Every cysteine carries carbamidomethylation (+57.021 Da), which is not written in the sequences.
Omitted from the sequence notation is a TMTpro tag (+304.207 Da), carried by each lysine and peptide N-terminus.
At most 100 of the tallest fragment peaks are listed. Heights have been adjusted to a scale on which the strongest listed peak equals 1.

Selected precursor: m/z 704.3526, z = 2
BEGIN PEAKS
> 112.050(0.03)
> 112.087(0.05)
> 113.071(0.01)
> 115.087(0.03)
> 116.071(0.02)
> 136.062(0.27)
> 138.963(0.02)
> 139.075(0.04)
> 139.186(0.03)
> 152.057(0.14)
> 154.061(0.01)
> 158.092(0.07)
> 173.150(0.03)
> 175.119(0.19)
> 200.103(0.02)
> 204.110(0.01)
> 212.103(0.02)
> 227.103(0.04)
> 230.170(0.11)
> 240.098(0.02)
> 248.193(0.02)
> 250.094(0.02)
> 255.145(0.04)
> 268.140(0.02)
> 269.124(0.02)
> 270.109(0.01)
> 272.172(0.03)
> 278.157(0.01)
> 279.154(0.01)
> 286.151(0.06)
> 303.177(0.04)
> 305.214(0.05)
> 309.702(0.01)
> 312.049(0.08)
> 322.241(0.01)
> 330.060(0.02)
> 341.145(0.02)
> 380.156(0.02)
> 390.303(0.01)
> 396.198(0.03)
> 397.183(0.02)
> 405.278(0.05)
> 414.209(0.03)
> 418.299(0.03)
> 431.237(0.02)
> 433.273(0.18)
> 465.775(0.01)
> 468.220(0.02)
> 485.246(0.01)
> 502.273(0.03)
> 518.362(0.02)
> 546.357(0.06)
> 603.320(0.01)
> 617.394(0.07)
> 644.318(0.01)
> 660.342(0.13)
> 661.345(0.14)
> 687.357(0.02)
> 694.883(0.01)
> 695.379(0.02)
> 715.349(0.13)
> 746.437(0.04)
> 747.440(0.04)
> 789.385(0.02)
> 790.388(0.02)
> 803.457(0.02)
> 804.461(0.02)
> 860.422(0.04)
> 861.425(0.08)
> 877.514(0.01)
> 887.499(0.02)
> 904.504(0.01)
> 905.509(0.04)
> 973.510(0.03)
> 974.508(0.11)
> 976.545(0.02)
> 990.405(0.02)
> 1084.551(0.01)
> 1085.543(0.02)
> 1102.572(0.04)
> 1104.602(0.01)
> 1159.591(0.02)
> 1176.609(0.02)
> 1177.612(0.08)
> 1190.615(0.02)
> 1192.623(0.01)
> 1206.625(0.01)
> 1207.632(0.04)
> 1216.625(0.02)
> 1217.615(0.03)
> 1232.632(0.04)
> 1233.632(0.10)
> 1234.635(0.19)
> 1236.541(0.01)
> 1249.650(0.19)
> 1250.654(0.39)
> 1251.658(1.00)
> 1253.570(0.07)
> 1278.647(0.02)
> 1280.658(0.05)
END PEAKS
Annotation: 175.119 y1 +R, 272.172 y2 +P, 715.349 y7, 990.405 y9 +CD, 418.299 b1 +I, 158.092 y1-NH3, 255.145 y2-NH3, 390.303 a1, 112.087 immonium R-NH3, 305.214 tag ion
Ranked matches:
  ICDGNSANPR	highly likely
Precursor mass error: +0.7 ppm; Cleavages seen: 4 of 9; Protein match: Laminin subunit alpha-1 (LAMA1, P25391); Neutral mass: 1406.691 Da
Further peaks fit a co-eluting peptide: QLAEGTAQQR (2+), giving 303.177 y2, 431.237 y3, 502.273 y4, 546.357 b2, 603.320 y5, 617.394 b3, 660.342 y6, 746.437 b4, 789.385 y7, 803.457 b5, 860.422 y8, 904.504 b6, 973.510 y9

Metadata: Species of origin: Homo sapiens. Cleaved with trypsin. For these measurements the instrument was Orbitrap Exploris 480 and fragmentation was done by HCD.